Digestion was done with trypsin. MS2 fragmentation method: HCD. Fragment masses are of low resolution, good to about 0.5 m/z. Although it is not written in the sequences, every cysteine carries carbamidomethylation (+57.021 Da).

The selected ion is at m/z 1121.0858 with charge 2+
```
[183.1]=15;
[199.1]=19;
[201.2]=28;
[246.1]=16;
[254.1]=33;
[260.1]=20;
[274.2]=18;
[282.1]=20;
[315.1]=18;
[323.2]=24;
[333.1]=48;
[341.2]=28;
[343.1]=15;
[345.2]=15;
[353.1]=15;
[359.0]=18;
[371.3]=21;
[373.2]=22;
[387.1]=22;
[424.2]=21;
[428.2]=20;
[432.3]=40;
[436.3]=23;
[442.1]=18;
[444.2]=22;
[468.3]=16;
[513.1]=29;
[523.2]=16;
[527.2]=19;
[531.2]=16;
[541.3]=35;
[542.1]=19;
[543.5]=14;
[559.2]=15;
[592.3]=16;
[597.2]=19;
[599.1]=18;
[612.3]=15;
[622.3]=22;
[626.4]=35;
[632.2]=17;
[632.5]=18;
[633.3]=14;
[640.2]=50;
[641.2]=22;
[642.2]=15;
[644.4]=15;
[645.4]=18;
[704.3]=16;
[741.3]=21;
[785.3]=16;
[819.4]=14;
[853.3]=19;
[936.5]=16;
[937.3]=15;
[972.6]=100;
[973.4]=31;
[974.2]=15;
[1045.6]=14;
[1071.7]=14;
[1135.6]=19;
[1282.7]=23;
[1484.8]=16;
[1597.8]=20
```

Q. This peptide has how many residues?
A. It contains 20 residues.

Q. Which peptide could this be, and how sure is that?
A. ATVVCLISDFYPGSVTVVWK
Est. probability: 99%

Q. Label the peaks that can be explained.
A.
254.1,b3-H2O
315.1,y2-H2O
333.1,y2
371.3,b4
432.3,y3
531.2,b5
626.4,b6-H2O
644.4,b6
972.6,y9
973.4,y9 iso1
1135.6,y10
1282.7,y11
1484.8,y13
1597.8,y14

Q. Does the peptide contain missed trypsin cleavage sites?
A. It has none.